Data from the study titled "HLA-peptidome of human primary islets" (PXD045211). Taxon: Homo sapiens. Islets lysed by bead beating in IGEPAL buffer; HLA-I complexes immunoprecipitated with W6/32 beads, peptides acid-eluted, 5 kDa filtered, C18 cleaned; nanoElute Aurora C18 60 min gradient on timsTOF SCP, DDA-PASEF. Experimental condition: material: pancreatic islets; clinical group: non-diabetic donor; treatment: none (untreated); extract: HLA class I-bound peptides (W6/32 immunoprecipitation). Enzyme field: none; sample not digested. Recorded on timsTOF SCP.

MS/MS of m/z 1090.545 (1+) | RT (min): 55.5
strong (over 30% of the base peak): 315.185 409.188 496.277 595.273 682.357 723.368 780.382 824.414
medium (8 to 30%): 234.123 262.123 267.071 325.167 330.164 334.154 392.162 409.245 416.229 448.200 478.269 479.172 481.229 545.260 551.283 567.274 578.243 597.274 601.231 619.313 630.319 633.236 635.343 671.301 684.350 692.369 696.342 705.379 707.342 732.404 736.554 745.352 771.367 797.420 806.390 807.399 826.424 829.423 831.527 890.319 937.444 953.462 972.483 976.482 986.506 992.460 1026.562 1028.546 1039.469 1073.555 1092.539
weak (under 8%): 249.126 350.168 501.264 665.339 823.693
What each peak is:
  496.277 y4
  682.357 y5 +W
  829.423 y6 +F
  976.482 y7 +F
  262.123 b2 +NF
  409.188 b3 +F
  595.273 b4 +W
  723.368 b5 +K
  824.414 b6 +T
  249.126 y2-H2O
  350.168 y3-H2O
  478.269 y4-H2O
  665.339 y5-NH3
  578.243 b4-NH3
  806.390 b6-H2O
  807.399 b6-NH3
  953.462 b7-H2O
  234.123 a2
  567.274 a4
  315.185 internal-WK
  334.154 internal-FW
  416.229 internal-WKT
  481.229 internal-FFW
Ranking:
1) NFFWKTFT - 0.99
Formula: C56H71N11O12 | Protein match: Somatostatin (SST, P61278) | Organism: Homo sapiens